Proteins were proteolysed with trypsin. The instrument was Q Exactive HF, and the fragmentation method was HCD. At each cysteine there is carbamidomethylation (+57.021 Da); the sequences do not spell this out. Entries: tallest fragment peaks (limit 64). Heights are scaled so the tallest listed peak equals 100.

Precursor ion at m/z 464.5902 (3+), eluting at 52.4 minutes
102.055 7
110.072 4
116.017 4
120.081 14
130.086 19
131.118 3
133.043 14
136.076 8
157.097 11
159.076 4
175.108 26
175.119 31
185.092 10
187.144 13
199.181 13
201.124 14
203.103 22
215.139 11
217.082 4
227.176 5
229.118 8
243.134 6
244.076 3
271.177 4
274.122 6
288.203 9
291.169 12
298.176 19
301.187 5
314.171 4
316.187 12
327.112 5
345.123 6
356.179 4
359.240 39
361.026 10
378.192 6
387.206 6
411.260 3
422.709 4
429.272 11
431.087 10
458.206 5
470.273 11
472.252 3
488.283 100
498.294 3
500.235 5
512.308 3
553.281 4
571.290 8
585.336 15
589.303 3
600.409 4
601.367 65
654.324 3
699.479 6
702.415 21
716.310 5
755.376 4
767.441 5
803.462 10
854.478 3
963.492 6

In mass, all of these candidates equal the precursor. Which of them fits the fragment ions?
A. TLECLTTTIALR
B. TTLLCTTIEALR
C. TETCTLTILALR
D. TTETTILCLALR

Option B. Looking at matched b and y ions, we get 4 for A, 13 for B, 3 for C and 4 for D.

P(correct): 99%
Ion assignments: 102.055 is E immonium, 133.043 is C(cam) immonium, 175.108 is a2, 175.119 is y1, 185.092 is b2-H2O, 187.144 is int TL-CO, 199.181 is int LL-CO, 203.103 is b2, 215.139 is int TL, 227.176 is int LL, 243.134 is int IE, 271.177 is y2-NH3, 274.122 is int LC, 288.203 is y2, 298.176 is b3-H2O, 301.187 is y5++, 314.171 is int IEA, 316.187 is b3, 359.240 is y3, 387.206 is int LLC, 411.260 is b4-H2O, 429.272 is b4, 470.273 is y4-H2O, 488.283 is y4, 571.290 is b5-H2O, 589.303 is b5, 601.367 is y5, 702.415 is y6, 803.462 is y7, 963.492 is y8